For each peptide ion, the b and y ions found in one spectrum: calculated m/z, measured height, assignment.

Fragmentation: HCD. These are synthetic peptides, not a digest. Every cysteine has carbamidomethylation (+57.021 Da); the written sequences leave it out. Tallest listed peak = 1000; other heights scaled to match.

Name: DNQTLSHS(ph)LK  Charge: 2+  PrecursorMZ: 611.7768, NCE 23
147.113 ... 130 <y1>
230.077 ... 80 <b2>
260.197 ... 130 <y2>
358.136 ... 160 <b3>
427.195 ... 100 <y3>
459.183 ... 170 <b4>
497.242 ... 160 <y8²⁺>
554.263 ... 1000 <y9²⁺>
564.254 ... 90 <y4>
572.267 ... 80 <b5>
651.286 ... 330 <y5>
659.299 ... 30 <b6>
764.370 ... 220 <y6>
796.358 ... 60 <b7>
865.418 ... 420 <y7>
963.357 ... 100 <b8>
993.477 ... 40 <y8>
1076.441 ... 80 <b9>

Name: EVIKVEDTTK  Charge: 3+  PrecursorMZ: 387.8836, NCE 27
147.113 ... 150 <y1>
175.108 ... 30 <y3²⁺>
229.118 ... 30 <b2>
248.160 ... 130 <y2>
346.677 ... 40 <y6²⁺>
349.208 ... 200 <y3>
410.724 ... 1000 <y7²⁺>
464.235 ... 320 <y4>
467.266 ... 560 <y8²⁺>
516.800 ... 20 <y9²⁺>
593.278 ... 380 <y5>
692.346 ... 680 <y6>
820.441 ... 100 <y7>

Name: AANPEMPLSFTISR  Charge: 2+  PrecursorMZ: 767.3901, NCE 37
143.081 ... 120 <b2>
175.119 ... 130 <y1>
257.124 ... 100 <b3>
262.151 ... 20 <y2>
354.177 ... 20 <b4>
375.235 ... 20 <y3>
460.764 ... 40 <y8²⁺>
476.283 ... 50 <y4>
483.220 ... 20 <b5>
526.284 ... 30 <y9²⁺>
623.351 ... 80 <y5>
710.383 ... 130 <y6>
823.467 ... 60 <y7>
920.520 ... 1000 <y8>
1051.560 ... 320 <y9>
1180.603 ... 110 <y10>
1277.656 ... 250 <y11>

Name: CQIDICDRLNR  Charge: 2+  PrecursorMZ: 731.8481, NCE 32
175.119 ... 290 <y1>
289.096 ... 355 <b2>
289.162 ... 65 <y2>
402.181 ... 65 <b3>
402.246 ... 65 <y3>
473.748 ... 1000 <y7²⁺>
517.208 ... 194 <b4>
531.261 ... 97 <y8²⁺>
558.347 ... 226 <y4>
587.803 ... 65 <y9²⁺>
630.292 ... 65 <b5>
1288.577 ... 32 <b10>

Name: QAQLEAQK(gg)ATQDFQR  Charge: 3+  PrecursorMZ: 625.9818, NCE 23
175.119 ... 150 <y1>
200.103 ... 280 <b2>
328.162 ... 190 <b3>
450.246 ... 120 <y3>
554.281 ... 400 <y8²⁺>
565.273 ... 320 <y4>
618.310 ... 310 <y9²⁺>
653.829 ... 1000 <y10²⁺>
693.331 ... 620 <y5>
718.350 ... 840 <y11²⁺>
769.384 ... 130 <b7>
774.892 ... 720 <y12²⁺>
794.379 ... 900 <y6>
838.921 ... 560 <y13²⁺>
865.416 ... 670 <y7>
874.440 ... 190 <y14²⁺>

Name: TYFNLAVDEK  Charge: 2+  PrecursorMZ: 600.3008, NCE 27
147.113 ... 30 <y1>
265.118 ... 530 <b2>
276.155 ... 100 <y2>
391.182 ... 140 <y3>
412.187 ... 60 <b3>
468.245 ... 50 <y8²⁺>
490.251 ... 110 <y4>
526.230 ... 40 <b4>
549.777 ... 40 <y9²⁺>
561.288 ... 280 <y5>
639.314 ... 30 <b5>
674.372 ... 160 <y6>
710.351 ... 10 <b6>
788.415 ... 320 <y7>
935.483 ... 1000 <y8>
1098.547 ... 30 <y9>

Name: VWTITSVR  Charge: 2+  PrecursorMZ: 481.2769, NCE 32
175.119 ... 40 <y1>
286.155 ... 160 <b2>
361.219 ... 40 <y3>
387.203 ... 30 <b3>
462.267 ... 190 <y4>
575.351 ... 200 <y5>
676.399 ... 1000 <y6>
862.478 ... 100 <y7>